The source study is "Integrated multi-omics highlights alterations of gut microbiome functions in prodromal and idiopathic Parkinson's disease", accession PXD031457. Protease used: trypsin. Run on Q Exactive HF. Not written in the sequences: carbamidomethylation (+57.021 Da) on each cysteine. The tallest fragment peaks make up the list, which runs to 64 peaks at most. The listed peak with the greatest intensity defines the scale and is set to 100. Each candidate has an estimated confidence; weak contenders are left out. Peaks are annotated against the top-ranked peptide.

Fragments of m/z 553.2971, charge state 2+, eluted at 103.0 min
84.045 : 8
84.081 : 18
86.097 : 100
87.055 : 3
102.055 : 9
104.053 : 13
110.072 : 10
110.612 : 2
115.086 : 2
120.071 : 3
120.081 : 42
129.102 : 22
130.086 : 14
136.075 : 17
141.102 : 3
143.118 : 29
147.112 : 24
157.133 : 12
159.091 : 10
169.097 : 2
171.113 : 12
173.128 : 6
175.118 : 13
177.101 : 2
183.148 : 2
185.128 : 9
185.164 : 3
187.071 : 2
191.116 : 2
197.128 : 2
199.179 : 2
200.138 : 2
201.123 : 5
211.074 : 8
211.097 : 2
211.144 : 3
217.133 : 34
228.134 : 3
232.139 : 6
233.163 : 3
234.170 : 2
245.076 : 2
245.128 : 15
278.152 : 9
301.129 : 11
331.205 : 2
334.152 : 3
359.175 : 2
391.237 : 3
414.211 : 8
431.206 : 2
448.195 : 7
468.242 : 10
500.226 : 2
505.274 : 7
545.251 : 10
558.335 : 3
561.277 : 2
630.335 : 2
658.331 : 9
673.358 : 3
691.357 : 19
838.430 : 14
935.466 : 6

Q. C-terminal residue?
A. Lysine, i.e. K.

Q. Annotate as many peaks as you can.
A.
147.112	y1
278.152	y2
391.237	y3
505.274	y4
691.357	y5
838.430	y6
468.242	y7 2+
171.113	b2
129.102	y1-H2O
130.086	y1-NH3
143.118	a2
141.102	int(AP-CO)
169.097	int(AP)
200.138	int(NL-CO)
217.133	int(PF-CO)
228.134	int(NL)
245.128	int(PF)
301.129	int(WN)
334.152	int(FW)
359.175	int(NLM)
414.211	int(WNL)
431.206	int(PFW)
448.195	int(FWN)
545.251	int(PFWN)
561.277	int(FWNL)
658.331	int(PFWNL)
84.081	K-NH3 immonium
86.097	L/I immonium
87.055	N immonium
104.053	M immonium
120.081	F immonium
159.091	W immonium

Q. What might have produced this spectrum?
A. {"VAPFWNLMK": 0.99}

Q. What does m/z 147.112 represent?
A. The m/z 147.112 peak is y1, meaning the last residue (K), charge 1+.